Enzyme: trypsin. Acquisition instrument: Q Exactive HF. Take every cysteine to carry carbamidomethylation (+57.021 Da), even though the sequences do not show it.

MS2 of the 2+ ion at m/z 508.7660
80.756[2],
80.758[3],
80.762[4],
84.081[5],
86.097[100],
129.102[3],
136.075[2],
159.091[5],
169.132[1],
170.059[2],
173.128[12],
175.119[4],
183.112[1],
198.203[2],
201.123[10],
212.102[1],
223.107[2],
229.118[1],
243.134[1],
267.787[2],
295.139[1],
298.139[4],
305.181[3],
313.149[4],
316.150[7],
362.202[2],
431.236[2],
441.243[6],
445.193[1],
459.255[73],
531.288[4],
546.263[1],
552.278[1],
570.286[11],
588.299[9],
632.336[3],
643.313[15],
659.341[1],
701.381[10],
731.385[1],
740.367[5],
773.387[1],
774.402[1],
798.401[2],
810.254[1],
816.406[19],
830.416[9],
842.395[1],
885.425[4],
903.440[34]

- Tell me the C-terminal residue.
  K, that is, lysine.

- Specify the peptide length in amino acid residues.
  Length: 10 residues.

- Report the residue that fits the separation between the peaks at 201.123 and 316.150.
  The interval measures 115.027 and matches aspartate (D), residue mass 115.027.

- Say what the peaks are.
  * 305.181 = y3+ +GTK
* 362.202 = y4+ +G
* 459.255 = y5+ +P
* 588.299 = y6+ +E
* 701.381 = y7+ +I
* 816.406 = y8+ +D
* 903.440 = y9+ +S
* 201.123 = b2+ +IS
* 316.150 = b3+ +D
* 129.102 = y1-H2O+
* 441.243 = y5-H2O+
* 570.286 = y6-H2O+
* 798.401 = y8-H2O+
* 885.425 = y9-H2O+
* 183.112 = b2-H2O+
* 298.139 = b3-H2O+
* 173.128 = a2+
* 212.102 = PGG internal
* 229.118 = DI internal
* 243.134 = IE internal
* 313.149 = PGGT internal
* 445.193 = SDIE internal
* 84.081 = K-NH3 immonium
* 86.097 = L/I immonium

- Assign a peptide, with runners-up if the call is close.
  ISDIEPGGTK - 99%

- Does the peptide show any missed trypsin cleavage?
  None.

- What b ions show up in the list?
  b2 and b3.

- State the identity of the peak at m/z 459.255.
  The peak at m/z 459.255 is assigned to y5+, which represents the last 5 residues (PGGTK), charge 1+.